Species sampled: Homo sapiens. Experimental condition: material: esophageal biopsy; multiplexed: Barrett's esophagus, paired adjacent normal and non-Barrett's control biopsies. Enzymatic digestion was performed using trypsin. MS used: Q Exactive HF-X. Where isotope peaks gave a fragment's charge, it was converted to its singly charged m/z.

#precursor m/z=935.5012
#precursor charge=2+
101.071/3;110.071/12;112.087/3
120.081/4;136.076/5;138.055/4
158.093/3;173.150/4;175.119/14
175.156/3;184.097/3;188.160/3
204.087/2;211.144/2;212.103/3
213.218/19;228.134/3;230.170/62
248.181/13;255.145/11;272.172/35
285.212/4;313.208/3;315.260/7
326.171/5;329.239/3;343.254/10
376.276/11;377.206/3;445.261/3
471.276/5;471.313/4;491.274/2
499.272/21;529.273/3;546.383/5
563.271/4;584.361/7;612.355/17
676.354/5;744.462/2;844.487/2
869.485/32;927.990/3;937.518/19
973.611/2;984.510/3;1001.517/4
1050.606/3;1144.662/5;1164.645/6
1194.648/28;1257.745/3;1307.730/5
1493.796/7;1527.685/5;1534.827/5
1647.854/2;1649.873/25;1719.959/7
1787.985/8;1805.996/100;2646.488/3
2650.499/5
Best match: (+229.16)-M(+15.99)GELPLDINIQEPR
Est. probability: 0.99
Chemical formula: C78[13C]4H137N20[15N]O26S
Monoisotopic mass: 1868.9869 Da
Protein match: Sideroflexin-3 (SFXN3, Q9BWM7)
Taxon: Homo sapiens
Residues whose order the peaks leave open: G2-E3, P5-L6, I8-I10, Q11-E12
Assignments: [(101.071, "Q immonium"), (112.087, "R-NH3 immonium"), (158.093, "y1-NH3"), (175.119, "y1"), (230.170, "intact tag"), (255.145, "y2-NH3"), (272.172, "y2"), (326.171, "PLD internal"), (377.206, "b1"), (499.272, "b3-CH4SO"), (529.273, "y4"), (563.271, "b3"), (612.355, "b4-CH4SO"), (676.354, "b4"), (869.485, "y7"), (937.518, "b7-CH4SO"), (984.510, "y8"), (1001.517, "b7"), (1050.606, "b8-CH4SO"), (1164.645, "b9-CH4SO"), (1194.648, "y10"), (1307.730, "y11"), (1493.796, "y13"), (1534.827, "b12-CH4SO")]